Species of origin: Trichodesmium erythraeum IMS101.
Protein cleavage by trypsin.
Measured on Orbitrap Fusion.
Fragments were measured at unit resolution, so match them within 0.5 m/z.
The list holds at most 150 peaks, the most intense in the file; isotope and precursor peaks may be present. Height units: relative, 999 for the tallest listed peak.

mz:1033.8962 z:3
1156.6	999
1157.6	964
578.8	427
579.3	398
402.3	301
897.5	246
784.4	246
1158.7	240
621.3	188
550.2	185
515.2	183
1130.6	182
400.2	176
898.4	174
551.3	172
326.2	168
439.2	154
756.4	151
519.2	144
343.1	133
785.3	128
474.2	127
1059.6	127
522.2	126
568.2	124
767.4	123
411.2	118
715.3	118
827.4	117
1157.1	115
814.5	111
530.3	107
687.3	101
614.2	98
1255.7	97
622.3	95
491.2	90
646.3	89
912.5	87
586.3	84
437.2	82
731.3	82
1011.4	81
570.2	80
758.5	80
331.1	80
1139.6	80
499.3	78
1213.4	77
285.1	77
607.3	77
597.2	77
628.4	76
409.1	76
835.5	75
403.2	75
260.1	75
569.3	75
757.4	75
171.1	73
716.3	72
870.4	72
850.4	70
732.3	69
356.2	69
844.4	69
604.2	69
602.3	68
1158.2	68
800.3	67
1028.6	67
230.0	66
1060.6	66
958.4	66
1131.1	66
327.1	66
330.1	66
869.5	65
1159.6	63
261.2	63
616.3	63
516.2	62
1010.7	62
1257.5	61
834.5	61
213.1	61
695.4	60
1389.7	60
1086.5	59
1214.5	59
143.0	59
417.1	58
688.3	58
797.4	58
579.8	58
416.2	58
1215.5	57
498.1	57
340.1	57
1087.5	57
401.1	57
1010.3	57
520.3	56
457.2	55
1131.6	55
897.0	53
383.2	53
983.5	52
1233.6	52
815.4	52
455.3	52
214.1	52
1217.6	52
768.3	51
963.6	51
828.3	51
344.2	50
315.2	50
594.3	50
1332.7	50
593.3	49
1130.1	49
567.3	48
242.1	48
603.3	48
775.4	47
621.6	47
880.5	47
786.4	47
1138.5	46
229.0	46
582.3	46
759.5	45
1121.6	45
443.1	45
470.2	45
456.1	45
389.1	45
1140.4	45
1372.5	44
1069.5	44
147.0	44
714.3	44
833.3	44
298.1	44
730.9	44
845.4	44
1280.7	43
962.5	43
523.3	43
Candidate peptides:
#1 AGLNYPDLIEFVGINDLVPPQNLAYLLK (0.90)
Chemical formula: C146H227N33O41 | Error: -0.8 ppm | Matched intensity: 21% | Bond coverage: 15 of 27 | Source protein: Glyceraldehyde-3-phosphate dehydrogenase (Tery_2881, Q110M1) | Protein positions: 20-47 | Residues the ladder does not order: A1-Y5, I9-E10, I14-L17, N22-L23, A24-L27
Ions assigned:
y1 147.0
y5 607.3
y7 834.5
y8 962.5
y9 1059.6
y9(2+) 530.3
y10 1156.6
y10(2+) 578.8
y11 1255.7
b5 519.2
b6 616.3
b7 731.3
b8 844.4
b10 1086.5
b11 1233.6
b12 1332.7
b13 1389.7
b8-NH3 827.4
a5 491.2
b5 M+1 520.3
b8-NH3 M+1 828.3
b8 M+1 845.4
y9 M+1 1060.6